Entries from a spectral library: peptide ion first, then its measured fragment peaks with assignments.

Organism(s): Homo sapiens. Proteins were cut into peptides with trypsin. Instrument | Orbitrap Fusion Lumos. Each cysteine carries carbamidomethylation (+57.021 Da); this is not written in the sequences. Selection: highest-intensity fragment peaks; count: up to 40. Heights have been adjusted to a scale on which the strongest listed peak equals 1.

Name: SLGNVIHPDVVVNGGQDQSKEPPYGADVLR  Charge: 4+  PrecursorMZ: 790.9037
172.072 0.07 <internal-GN>, 173.128 0.95 <a2+>, 175.119 0.08 <y1+>, 201.124 0.12 <b2+>, 215.139 0.09,
243.135 0.17, 247.129 0.06, 271.141 0.12 <internal-GNV>, 312.160 0.06, 356.219 0.08,
387.273 0.09 <y3+>, 399.191 0.07, 417.199 0.08, 435.210 0.08, 457.267 0.09,
493.289 0.07, 494.269 0.21 <y9++>, 521.286 0.14, 548.291 0.09, 630.360 0.13 <y6+>,
659.328 0.08, 721.395 0.07 <b7+>, 793.424 0.10 <y7+>, 832.437 0.06, 890.477 0.19 <y8+>,
908.943 0.06 <y17++>, 931.512 0.06, 944.420 0.08, 965.967 0.11 <y18++>, 987.524 1.00 <y9+>,
987.833 0.15, 1015.500 0.06 <y19++>, 1030.575 0.06, 1032.553 0.12 <b10+>, 1116.578 0.16 <y10+>,
1131.616 0.16 <b11+>, 1212.104 0.06 <y23-NH3++>, 1220.612 0.16 <y23++>, 1244.668 0.06 <y11+>, 1331.705 0.06 <y12+>
Probability: 99%